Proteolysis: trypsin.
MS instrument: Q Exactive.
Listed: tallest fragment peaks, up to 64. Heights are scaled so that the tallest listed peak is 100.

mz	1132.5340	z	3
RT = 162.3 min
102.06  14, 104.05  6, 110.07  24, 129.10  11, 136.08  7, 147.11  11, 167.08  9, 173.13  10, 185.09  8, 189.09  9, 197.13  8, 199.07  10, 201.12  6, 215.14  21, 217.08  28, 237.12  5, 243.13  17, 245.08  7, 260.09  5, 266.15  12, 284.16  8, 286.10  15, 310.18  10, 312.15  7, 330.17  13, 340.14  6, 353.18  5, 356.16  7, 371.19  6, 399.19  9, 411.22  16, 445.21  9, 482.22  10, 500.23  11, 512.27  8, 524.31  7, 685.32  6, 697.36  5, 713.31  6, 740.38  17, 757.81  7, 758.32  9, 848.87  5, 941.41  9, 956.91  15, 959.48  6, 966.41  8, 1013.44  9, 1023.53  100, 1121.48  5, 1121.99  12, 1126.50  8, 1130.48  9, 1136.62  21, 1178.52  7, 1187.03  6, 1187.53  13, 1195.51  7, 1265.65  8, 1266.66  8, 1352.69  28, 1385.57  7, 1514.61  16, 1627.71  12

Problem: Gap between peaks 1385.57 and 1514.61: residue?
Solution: The residue matching the gap of 129.04 is glutamate (E), residue mass 129.04.

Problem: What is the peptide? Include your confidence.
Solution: ELMAMHLDGGASGDEISESISELPSVSEITYK
Conf.: 99%
Not ruled out: none found

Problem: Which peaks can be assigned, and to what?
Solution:
147.11 → y_1
310.18 → y_2
411.22 → y_3
524.31 → y_4
740.38 → y_6
1023.53 → y_9
512.27 → y_9^2
1136.62 → y_10
1265.65 → y_11
1352.69 → y_12
243.13 → b_2
445.21 → b_4
713.31 → b_6
941.41 → b_8
1126.50 → b_11
1385.57 → b_14
1514.61 → b_15
757.81 → b_15^2
1627.71 → b_16
1130.48 → b_22^2
1187.03 → b_23^2
129.10 → y_1-H2O
356.16 → b_3-H2O
1195.51 → b_12-H2O
848.87 → b_17-H2O^2
956.91 → b_19-H2O^2
1013.44 → b_20-H2O^2
1121.48 → b_22-H2O^2
102.06 → a_1
215.14 → a_2
685.32 → a_6
167.08 → int(PS-H2O)
173.13 → int(IS-CO)
185.09 → int(PS)
189.09 → int(SE-CO)
199.07 → int(SE-H2O)
201.12 → int(IS)
217.08 → int(SE)
245.08 → int(DE)
260.09 → int(SGD)
266.15 → int(PSV-H2O)
284.16 → int(PSV)
312.15 → int(EIS-H2O)
330.17 → int(EIS)
340.14 → int(AMH)
371.19 → int(PSVS)
500.23 → int(PSVSE)
104.05 → imm(M)
110.07 → imm(H)
136.08 → imm(Y)
758.32 → b_15^2 13C
1121.99 → b_22-H2O^2 13C
1187.53 → b_23^2 13C
1266.66 → y_11 13C

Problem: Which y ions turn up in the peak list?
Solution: y1, y2, y3, y4, y6, y9, y10, y11 and y12.

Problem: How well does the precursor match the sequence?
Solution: Error in ppm: +0.2 (calculated m/z 1132.5338).

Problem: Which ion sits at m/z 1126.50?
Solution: The peak at m/z 1126.50 comes from b_11, that is, the first 11 residues (ELMAMHLDGGA), charge 1+.